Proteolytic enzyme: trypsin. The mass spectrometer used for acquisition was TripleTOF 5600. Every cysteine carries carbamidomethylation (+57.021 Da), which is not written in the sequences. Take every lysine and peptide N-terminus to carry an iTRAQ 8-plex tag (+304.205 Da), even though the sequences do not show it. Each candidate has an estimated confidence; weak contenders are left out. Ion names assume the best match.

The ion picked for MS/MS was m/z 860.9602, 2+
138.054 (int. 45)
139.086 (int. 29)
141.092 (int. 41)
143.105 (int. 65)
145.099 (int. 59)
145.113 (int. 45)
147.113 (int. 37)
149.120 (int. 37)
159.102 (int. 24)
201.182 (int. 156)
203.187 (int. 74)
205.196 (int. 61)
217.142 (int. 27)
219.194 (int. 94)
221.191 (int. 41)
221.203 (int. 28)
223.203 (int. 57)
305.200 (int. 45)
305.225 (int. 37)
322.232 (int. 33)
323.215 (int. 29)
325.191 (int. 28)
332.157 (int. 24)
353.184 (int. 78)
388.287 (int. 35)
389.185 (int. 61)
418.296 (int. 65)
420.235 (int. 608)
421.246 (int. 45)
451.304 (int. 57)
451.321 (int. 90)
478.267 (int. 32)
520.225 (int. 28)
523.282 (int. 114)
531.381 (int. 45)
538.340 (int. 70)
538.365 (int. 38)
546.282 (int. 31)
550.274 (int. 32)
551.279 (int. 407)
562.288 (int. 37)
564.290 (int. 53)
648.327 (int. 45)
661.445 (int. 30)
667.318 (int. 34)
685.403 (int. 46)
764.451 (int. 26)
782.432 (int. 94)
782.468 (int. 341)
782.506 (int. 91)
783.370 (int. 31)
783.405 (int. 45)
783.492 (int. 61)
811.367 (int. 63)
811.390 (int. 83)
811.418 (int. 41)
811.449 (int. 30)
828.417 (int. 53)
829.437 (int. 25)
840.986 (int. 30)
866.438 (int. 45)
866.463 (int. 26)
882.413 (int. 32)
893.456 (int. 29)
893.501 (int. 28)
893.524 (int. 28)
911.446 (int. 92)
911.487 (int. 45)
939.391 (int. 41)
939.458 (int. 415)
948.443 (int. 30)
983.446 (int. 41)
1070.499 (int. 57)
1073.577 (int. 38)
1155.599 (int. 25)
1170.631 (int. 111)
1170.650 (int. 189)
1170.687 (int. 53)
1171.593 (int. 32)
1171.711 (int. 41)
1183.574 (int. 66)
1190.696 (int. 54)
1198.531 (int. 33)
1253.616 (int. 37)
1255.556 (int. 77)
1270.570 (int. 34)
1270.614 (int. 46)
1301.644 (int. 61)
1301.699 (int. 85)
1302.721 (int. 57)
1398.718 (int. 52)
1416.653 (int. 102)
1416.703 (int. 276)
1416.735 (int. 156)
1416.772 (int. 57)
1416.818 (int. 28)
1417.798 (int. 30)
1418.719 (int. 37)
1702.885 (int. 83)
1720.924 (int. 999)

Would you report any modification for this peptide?
No, none to report.

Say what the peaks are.
1720.924 -> prec, 420.235 -> b1, 939.458 -> b5, 551.279 -> b2, 782.468 -> y4, 1170.650 -> y7, 523.282 -> a2, 451.321 -> y1, 1301.699 -> y8, 811.390 -> b4, 538.340 -> y2, 1183.574 -> b7, 1270.614 -> b8, 648.327 -> b3, 1073.577 -> y6, 893.501 -> y5-NH3, 764.451 -> y4-H2O, 332.157 -> internal-PFS

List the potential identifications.
1. DMPYQPFSK, probability 0.99

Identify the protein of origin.
Eukaryotic translation initiation factor 3 subunit D (EIF3D, A0ABI8AAD7), residues 27 to 35.

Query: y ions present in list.
y1, y2, y4, y6, y7 and y8.